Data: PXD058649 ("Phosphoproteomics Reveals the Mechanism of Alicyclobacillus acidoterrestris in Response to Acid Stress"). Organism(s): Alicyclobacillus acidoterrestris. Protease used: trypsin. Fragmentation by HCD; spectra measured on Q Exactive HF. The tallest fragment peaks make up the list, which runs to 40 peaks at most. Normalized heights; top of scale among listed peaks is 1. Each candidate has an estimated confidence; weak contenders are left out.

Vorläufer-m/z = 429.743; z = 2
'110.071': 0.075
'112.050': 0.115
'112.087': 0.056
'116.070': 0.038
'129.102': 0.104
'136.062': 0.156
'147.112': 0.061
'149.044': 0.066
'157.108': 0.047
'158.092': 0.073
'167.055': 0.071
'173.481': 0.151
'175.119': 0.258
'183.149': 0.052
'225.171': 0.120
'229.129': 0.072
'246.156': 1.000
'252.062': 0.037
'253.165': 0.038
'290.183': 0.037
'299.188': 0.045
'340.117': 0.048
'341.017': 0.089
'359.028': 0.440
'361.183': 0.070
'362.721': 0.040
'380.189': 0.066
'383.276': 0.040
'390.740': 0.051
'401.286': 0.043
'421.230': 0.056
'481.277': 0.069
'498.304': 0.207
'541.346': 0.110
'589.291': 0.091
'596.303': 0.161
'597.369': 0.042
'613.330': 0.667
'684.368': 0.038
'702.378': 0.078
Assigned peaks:
112.087,imm R-NH3
157.108,y1-H2O
158.092,y1-NH3
175.119,y1
229.129,y2-NH3
246.156,y2
253.165,b2-NH3
361.183,y3
383.276,b3
421.230,precursor-NH3^2+
481.277,b4-NH3
498.304,b4
589.291,y5
596.303,b5-NH3
613.330,b5
684.368,b6
702.378,y6
Top hit: RILDDAR
Estimated probability: 0.99
Close rivals: none close
Calculated monoisotopic mass: 857.4719 Da; Share of listed intensity explained: 59%; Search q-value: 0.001; Protein: 3-methyl-2-oxobutanoate hydroxymethyltransferase (panB, T0BWJ4); Residues: 165-171; Precursor neutral mass: 857.471 Da; Residues whose order the peaks leave open: none